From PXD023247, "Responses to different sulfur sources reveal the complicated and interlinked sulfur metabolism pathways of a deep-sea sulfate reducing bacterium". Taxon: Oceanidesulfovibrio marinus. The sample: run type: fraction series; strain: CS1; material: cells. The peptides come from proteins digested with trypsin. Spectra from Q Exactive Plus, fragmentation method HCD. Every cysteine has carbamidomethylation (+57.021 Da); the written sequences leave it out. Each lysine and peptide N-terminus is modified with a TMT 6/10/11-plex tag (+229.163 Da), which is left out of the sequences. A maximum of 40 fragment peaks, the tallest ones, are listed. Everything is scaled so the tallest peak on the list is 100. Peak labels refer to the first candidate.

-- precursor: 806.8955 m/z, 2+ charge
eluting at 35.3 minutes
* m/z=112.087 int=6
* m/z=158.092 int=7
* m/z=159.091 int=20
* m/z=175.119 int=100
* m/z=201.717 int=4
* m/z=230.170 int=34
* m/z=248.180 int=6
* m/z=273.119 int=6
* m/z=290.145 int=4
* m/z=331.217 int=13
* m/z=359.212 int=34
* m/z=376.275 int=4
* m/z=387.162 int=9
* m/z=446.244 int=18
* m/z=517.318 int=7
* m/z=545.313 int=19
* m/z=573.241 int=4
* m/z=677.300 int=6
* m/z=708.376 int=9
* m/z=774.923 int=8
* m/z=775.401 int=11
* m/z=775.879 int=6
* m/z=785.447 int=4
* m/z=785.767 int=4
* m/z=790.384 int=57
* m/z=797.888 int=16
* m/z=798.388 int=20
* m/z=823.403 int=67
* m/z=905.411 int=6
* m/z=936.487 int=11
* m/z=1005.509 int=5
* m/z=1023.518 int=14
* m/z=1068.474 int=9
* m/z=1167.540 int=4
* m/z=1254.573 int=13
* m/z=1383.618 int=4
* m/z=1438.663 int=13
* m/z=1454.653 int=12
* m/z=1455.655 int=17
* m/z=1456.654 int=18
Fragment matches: y1 at 175.119 | y2 at 290.145 | y5 at 677.300 | y6 at 790.384 | y7 at 905.411 | y8 at 1068.474 | y9 at 1167.540 | y10 at 1254.573 | b1 at 359.212 | b2 at 446.244 | b3 at 545.313 | b4 at 708.376 | b5 at 823.403 | b6 at 936.487 | b7 at 1023.518 | b10 at 1438.663 | y1-NH3 at 158.092 | y2-NH3 at 273.119 | y3-NH3 at 387.162 | y4-NH3 at 573.241 | b7-H2O at 1005.509 | a1 at 331.217 | a3 at 517.318 | p-H2O^2+ at 797.888 | Imm-R-NH3 at 112.087 | Imm-W at 159.091 | cleaved tag at 230.170 | p-H2O^2+ iso1 at 798.388
Call: ESVYDLSWNDR (confidence 99%)
Mods: only the fixed ones
Mass error: +2.0 ppm
Matched intensity: 84%
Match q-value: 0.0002
Species: Oceanidesulfovibrio marinus
Order taken from the database: W8-N9